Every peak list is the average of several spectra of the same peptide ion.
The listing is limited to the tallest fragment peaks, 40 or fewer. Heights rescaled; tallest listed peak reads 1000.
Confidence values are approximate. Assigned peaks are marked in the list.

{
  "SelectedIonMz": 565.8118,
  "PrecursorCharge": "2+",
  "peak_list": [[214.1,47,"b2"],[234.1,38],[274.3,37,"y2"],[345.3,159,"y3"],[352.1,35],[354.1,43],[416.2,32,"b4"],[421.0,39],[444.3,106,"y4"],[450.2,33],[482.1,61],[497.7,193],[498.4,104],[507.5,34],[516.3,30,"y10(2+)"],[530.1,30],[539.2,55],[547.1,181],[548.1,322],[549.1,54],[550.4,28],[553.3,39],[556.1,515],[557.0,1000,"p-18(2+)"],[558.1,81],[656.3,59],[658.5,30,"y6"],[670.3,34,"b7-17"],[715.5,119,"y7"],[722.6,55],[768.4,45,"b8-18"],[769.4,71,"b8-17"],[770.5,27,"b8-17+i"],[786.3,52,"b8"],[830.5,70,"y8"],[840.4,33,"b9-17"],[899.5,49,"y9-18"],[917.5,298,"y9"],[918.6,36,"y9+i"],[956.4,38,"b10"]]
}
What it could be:
- VNSDGTLVAVR, 99%
Modified residues: none
Elemental formula: C47H83N15O17
Calculated mass: 1129.6091 Da
Bonds covered: 9 of 10

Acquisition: Species of origin: Rattus norvegicus. Which fragmentation method? CID. Fragment m/z values are accurate only to about 0.5.